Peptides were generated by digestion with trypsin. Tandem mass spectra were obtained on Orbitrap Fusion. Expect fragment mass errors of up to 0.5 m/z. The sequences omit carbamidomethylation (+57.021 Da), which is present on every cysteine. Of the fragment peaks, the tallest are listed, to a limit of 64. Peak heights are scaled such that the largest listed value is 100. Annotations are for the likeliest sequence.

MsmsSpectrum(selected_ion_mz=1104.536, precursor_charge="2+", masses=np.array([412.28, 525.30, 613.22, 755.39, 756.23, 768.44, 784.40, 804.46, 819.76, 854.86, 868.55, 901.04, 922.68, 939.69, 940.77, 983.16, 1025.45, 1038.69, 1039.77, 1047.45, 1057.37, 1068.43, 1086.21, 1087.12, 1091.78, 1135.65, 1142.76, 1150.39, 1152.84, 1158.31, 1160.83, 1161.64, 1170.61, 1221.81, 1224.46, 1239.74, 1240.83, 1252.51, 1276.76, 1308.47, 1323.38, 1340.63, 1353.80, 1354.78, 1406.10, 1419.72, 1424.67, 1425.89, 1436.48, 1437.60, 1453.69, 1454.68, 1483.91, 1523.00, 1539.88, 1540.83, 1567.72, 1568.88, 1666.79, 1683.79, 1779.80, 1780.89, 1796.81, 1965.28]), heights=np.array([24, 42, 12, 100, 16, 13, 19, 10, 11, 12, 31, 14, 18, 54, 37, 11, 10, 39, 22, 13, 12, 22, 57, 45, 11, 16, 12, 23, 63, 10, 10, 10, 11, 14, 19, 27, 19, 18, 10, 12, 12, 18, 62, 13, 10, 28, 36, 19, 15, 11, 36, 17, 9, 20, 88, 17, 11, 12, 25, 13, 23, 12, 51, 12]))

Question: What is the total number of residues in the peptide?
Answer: It has 20 residues.

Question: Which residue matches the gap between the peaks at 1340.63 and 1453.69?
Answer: The gap comes to 113.06. The residue that fits is leucine or isoleucine (L/I), residue mass 113.08.

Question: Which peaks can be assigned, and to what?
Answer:
m/z 412.28: y4
m/z 525.30: y5
m/z 755.39: y7
m/z 756.23: y7 M+1
m/z 784.40: b6
m/z 868.55: y8
m/z 901.04: y17^2+
m/z 939.69: y9
m/z 940.77: y9 M+1
m/z 1038.69: y10
m/z 1039.77: y10 M+1
m/z 1135.65: y11-NH3
m/z 1152.84: y11
m/z 1170.61: b10
m/z 1221.81: y12-H2O
m/z 1239.74: y12
m/z 1240.83: y12 M+1
m/z 1252.51: b11-NH3
m/z 1340.63: b12
m/z 1353.80: y13
m/z 1354.78: y13 M+1
m/z 1424.67: y14
m/z 1453.69: b13
m/z 1454.68: b13 M+1
m/z 1539.88: y15
m/z 1540.83: y15 M+1
m/z 1567.72: b14-NH3
m/z 1568.88: b14-NH3 M+1
m/z 1666.79: b15-NH3
m/z 1683.79: b15
m/z 1779.80: b16-NH3
m/z 1780.89: b16-NH3 M+1
m/z 1796.81: b16

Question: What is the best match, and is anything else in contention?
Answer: YEDNFDANSNVAIMVLPAPK (almost certain)

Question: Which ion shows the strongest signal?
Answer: m/z 755.39, ion y7, the last 7 residues (MVLPAPK), charge 1+.